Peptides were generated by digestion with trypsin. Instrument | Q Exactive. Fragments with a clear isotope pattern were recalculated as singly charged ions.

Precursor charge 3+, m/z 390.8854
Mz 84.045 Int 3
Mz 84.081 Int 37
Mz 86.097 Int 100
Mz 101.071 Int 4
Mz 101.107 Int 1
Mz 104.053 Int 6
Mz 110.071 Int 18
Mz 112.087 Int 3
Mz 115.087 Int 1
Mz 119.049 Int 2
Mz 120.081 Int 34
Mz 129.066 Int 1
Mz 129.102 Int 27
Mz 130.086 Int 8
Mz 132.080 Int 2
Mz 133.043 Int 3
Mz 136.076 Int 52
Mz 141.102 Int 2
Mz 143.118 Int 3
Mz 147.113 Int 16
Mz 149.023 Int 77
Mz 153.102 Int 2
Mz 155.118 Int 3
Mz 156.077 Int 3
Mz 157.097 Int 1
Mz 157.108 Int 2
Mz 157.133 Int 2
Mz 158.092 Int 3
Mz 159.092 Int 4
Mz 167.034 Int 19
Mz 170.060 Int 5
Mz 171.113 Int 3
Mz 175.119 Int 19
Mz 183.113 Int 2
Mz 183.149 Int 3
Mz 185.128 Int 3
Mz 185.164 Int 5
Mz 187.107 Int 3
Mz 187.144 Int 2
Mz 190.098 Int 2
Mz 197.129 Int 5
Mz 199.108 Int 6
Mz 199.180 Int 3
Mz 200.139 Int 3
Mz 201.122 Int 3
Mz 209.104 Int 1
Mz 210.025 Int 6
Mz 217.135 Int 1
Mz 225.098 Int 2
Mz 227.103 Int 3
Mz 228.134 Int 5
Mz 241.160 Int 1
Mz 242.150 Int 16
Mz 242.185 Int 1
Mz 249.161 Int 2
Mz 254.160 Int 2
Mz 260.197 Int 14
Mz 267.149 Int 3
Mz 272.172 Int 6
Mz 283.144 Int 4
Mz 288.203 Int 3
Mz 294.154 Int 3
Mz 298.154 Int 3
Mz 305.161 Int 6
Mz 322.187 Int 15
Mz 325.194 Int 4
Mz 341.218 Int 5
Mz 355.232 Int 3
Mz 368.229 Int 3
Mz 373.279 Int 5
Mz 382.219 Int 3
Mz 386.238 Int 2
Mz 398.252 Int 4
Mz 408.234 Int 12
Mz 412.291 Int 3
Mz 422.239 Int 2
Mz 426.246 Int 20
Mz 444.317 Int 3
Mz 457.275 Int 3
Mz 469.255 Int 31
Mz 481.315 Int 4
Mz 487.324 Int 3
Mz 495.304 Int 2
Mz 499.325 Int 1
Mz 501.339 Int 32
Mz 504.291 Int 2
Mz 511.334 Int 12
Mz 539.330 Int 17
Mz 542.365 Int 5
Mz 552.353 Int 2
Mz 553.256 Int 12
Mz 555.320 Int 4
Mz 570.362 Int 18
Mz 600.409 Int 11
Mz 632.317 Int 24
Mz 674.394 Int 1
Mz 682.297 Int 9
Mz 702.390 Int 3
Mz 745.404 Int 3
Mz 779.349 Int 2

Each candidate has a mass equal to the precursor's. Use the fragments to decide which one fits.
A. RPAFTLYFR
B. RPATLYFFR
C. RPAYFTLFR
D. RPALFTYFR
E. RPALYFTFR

Answer: B

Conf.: near certain
Peak labels:
86.097  immonium L/I
136.076  immonium Y
120.081  immonium F
469.255  y3+
632.317  y4+
426.246  b4+
175.119  y1+
539.330  b5+
322.187  y2+
511.334  a5+
408.234  b4-H2O+
305.161  y2-NH3+
325.194  b3+
398.252  a4+
702.390  b6+
112.087  immonium R-NH3
158.092  y1-NH3+
745.404  y5+
157.108  y1-H2O+
254.160  b2+
674.394  a6+